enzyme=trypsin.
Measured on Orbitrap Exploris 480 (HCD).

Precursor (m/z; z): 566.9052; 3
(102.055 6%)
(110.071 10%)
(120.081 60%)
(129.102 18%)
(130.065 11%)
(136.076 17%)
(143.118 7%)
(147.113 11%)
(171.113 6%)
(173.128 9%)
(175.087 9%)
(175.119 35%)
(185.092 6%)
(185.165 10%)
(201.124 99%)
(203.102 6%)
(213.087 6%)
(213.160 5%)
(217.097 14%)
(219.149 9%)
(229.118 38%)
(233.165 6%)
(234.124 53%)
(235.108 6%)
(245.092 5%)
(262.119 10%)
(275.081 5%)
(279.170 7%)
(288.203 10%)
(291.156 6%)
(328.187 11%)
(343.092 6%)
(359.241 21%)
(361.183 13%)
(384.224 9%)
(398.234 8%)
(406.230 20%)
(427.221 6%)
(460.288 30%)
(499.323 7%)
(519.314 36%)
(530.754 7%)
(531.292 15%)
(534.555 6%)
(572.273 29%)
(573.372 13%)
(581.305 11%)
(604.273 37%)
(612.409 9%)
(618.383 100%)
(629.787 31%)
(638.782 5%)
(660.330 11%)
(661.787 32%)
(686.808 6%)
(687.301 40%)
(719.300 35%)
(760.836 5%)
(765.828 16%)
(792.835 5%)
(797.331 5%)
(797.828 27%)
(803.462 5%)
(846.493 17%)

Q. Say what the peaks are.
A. 175.119 y1 +R; 361.183 y3 +AD; 531.292 y5 +GL; 660.330 y6 +E; 530.754 y9++ +RED; 604.273 y10++ +M(+15.99); 661.787 y11++ +N(+0.98); 719.300 y12++ +D; 792.835 y13++ +F; 262.119 b2 +NF; 572.273 y10-CH4SO++; 629.787 y11-CH4SO++; 687.301 y12-CH4SO++; 760.836 y13-CH4SO++; 245.092 b2-NH3; 234.124 a2; 102.055 E immonium; 120.081 F immonium

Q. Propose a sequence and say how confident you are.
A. NFDN(+0.98)M(+15.99)REDEGLADR - very strong, 99%

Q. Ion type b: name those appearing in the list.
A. b2.

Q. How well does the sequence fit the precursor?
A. Using the theoretical m/z of 566.9057, one obtains an error of -0.8 ppm.